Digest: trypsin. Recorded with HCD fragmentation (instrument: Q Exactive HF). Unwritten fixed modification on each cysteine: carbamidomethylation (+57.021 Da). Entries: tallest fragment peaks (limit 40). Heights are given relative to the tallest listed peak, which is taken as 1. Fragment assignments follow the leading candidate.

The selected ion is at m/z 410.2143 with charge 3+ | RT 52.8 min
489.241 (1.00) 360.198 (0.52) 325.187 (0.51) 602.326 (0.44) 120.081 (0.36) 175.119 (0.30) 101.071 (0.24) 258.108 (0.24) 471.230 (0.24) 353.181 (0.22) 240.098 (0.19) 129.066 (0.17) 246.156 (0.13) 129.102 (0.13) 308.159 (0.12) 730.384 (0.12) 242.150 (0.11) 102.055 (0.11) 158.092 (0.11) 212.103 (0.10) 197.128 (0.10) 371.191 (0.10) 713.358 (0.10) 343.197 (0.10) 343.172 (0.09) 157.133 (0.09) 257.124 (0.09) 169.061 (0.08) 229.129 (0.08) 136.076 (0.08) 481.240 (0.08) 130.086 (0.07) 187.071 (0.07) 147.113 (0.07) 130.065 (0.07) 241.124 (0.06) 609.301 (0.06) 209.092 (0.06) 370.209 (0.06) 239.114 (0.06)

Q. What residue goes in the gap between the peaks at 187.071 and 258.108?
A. A gap of 71.037 fits alanine (A), residue mass 71.037.

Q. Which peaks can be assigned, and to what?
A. 175.12: y1 +R, 246.16: y2 +A, 360.20: y3 +N, 489.24: y4 +E, 602.33: y5 +L, 730.38: y6 +Q, 187.07: b2 +EG, 258.11: b3 +A, 371.19: b4 +I, 158.09: y1-NH3, 229.13: y2-NH3, 343.17: y3-NH3, 471.23: y4-H2O, 713.36: y6-NH3, 169.06: b2-H2O, 240.10: b3-H2O, 353.18: b4-H2O, 481.24: b5-H2O, 609.30: b6-H2O, 102.06: a1, 343.20: a4, 129.07: internal GA, 242.15: internal IQ, 257.12: internal QQ, 370.21: internal IQQ, 101.07: immonium Q

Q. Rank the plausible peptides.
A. EGAIQQLENAR 99%

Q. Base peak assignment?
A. The peak at m/z 489.241 comes from y4, that is, the last 4 residues (ENAR), charge 1+.